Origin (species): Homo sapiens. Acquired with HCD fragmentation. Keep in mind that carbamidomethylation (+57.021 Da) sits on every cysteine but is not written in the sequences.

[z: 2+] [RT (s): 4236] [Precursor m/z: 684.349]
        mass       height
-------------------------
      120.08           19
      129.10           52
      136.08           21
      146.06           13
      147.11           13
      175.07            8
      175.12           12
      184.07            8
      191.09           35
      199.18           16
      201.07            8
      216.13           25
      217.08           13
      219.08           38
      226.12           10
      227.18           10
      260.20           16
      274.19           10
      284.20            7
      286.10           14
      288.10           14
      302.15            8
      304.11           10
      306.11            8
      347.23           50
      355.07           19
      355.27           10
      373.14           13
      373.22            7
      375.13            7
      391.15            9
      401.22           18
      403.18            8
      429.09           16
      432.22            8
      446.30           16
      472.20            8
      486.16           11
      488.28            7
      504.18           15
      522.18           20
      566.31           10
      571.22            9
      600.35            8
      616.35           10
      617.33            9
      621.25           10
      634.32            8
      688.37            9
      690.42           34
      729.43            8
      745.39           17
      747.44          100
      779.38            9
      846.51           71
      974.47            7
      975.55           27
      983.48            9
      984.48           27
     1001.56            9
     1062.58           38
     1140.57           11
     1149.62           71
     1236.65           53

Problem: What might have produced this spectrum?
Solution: MSSSEVGPFVSKI
Match confidence: 99%

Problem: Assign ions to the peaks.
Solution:
- F immonium, 120.08
- SS internal, 175.07
- a2, 191.09
- b2-18, 201.07
- SK internal, 216.13
- SE internal, 217.08
- b2, 219.08
- y2, 260.20
- SSE-18 internal, 286.10
- b3-18, 288.10
- GPF internal, 302.15
- SSE internal, 304.11
- b3, 306.11
- y3, 347.23
- b4-18, 375.13
- SSSE internal, 391.15
- VGPF internal, 401.22
- SSEV internal, 403.18
- y4, 446.30
- y9^2+, 488.28
- b5-18, 504.18
- b5, 522.18
- y11-18^2+, 566.31
- b6, 621.25
- y6, 690.42
- y7-18, 729.43
- y7, 747.44
- y8, 846.51
- y9, 975.55
- y10, 1062.58
- y11, 1149.62
- y12, 1236.65

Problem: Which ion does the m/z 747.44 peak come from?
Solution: The peak at m/z 747.44 belongs to y7, i.e. the last 7 residues (GPFVSKI), charge 1+.

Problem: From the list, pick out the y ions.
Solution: y2, y3, y4, y6, y7, y8, y9, y10, y11 and y12.